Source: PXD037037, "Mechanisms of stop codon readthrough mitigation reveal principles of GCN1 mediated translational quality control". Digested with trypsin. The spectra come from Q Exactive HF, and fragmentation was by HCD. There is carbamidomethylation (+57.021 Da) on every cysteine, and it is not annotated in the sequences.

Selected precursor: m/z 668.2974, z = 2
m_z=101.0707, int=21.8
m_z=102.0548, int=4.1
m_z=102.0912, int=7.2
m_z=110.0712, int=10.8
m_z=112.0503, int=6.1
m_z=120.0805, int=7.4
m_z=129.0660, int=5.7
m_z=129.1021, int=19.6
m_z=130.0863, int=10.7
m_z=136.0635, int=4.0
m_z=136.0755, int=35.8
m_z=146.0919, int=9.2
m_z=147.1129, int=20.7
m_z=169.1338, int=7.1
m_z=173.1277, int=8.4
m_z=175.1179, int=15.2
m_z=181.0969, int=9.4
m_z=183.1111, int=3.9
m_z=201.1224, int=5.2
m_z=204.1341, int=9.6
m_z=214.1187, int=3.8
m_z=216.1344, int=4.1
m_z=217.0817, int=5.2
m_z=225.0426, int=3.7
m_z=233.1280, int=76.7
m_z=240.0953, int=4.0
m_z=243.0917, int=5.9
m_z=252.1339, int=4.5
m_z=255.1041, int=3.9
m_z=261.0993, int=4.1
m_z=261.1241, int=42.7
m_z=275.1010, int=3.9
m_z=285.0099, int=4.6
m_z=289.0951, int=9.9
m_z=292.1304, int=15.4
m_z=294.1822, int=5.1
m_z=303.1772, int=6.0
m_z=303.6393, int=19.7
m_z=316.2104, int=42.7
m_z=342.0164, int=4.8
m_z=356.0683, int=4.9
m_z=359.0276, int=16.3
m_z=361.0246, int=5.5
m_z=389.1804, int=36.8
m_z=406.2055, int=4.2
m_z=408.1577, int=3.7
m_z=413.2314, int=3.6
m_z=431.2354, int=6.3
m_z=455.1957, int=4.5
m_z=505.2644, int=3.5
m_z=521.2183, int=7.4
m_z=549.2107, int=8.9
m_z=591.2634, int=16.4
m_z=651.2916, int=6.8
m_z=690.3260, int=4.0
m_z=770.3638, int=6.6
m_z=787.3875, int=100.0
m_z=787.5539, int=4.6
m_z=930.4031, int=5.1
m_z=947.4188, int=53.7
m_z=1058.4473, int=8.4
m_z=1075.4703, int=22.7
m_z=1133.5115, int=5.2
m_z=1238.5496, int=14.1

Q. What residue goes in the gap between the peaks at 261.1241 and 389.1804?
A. The match is glutamine (Q): gap 128.0563, residue mass 128.0586.

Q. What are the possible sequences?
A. PYQCPVCQQR - firm

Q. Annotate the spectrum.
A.
- 101.0707: immonium Q
- 136.0755: immonium Y
- 175.1179: y1
- 233.1280: a2
- 261.0993: int. QC-CO
- 261.1241: b2
- 289.0951: int. QC
- 292.1304: int. YQ
- 303.1772: y2
- 389.1804: b3
- 431.2354: y3
- 521.2183: a4
- 549.2107: b4
- 591.2634: y4
- 690.3260: y5
- 770.3638: y6-NH3
- 787.3875: y6
- 930.4031: y7-NH3
- 947.4188: y7
- 1058.4473: y8-NH3
- 1075.4703: y8
- 1238.5496: y9

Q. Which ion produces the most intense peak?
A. What appears at m/z 787.3875 is y6, namely the last 6 residues (PVCQQR), charge 1+.